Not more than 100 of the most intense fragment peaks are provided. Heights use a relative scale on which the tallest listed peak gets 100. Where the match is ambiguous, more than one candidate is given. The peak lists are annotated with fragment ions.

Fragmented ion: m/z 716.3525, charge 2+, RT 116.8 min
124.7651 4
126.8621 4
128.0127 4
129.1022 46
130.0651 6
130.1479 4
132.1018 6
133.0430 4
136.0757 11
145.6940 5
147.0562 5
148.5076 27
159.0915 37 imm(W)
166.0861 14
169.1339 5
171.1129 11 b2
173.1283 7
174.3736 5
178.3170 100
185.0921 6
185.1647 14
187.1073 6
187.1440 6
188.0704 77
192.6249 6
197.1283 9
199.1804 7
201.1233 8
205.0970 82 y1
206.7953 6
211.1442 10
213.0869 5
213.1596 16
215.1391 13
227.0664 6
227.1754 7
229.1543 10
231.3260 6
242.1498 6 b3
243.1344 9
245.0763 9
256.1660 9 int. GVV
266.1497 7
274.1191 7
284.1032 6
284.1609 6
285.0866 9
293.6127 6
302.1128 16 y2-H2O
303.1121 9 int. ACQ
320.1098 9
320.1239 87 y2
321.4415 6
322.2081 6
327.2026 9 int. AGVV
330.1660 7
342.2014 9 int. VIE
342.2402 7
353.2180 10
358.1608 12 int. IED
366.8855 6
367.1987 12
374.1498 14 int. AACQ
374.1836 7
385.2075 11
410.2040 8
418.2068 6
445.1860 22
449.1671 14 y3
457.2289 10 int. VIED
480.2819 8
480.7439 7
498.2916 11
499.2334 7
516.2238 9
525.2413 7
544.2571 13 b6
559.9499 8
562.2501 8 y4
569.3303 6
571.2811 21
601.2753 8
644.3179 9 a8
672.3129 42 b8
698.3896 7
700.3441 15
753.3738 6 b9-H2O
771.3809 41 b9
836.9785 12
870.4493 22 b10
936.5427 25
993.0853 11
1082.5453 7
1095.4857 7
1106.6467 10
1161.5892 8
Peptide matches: {"VAACQAAGVVIEDW": 0.99}
Mods: none | Precursor mass error: +2.8 ppm | Bond coverage: 9 of 13 | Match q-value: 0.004 | From protein: IgGFc-binding protein (FCGBP, Q9Y6R7) | Taxon: Homo sapiens | Observed mass: 1430.690 Da | Stretches of unproven order: V1-A2, C4-A6, A7-G8

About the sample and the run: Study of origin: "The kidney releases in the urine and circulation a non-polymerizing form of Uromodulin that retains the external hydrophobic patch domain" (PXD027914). Species sampled: Homo sapiens. Recorded for this sample: method: Orbitrap Fusion Lumos, chymotrypsin digest, EThcD. Protein digestion was performed with chymotrypsin. The fragmentation method was HCD.